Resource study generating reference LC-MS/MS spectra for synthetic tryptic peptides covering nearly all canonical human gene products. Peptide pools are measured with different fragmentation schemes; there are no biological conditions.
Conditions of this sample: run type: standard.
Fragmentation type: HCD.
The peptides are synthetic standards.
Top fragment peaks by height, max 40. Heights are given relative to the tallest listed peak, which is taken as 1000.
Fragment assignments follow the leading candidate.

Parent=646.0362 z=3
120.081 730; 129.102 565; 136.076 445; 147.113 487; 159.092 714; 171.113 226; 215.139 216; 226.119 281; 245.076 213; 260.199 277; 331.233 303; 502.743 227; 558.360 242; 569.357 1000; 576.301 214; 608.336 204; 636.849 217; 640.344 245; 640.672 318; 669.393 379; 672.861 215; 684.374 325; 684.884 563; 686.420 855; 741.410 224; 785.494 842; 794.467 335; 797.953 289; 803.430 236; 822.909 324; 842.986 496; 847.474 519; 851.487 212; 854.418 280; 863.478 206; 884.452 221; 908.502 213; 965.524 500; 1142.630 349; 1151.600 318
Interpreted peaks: y1-H2O (129.10), y1 (147.11), imm(W) (159.09), int VA (171.11), int PQ (226.12), y2 (260.20), y3 (331.23), y5 (558.36), b4 (569.36), b10++ (576.30), y16+++ (608.34), y6-NH3 (669.39), y13++ (684.37), y6 (686.42), y7 (785.49), b6 (794.47), b14++ (803.43), b7 (851.49), b8 (908.50), b9 (965.52), y11 (1142.63), b10 (1151.60)
Peptide candidates:
* LRLWPQGGGWVQQVALK [99%]
Molecular formula: C91H142N26O21
Monoisotopic mass: 1935.0843 Da
Share of listed intensity explained: 60%